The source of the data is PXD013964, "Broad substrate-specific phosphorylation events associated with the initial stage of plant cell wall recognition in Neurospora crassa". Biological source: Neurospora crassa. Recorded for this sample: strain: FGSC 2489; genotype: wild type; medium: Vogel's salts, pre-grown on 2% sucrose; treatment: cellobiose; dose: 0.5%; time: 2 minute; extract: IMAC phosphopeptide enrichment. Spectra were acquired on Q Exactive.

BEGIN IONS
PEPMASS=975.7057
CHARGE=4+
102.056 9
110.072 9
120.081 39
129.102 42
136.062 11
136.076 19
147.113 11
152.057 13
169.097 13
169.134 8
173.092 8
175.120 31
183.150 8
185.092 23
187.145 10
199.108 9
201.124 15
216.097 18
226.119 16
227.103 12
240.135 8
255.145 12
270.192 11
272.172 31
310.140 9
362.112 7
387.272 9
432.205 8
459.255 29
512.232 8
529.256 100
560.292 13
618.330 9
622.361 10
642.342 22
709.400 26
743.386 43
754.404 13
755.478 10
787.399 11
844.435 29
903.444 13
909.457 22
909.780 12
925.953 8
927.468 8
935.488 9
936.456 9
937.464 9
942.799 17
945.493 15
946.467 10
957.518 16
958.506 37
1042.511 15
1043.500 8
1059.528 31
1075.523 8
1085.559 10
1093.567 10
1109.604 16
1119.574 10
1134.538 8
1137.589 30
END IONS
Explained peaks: no ion series assigned
Assignment: unassigned
Neutral mass: 3898.794 Da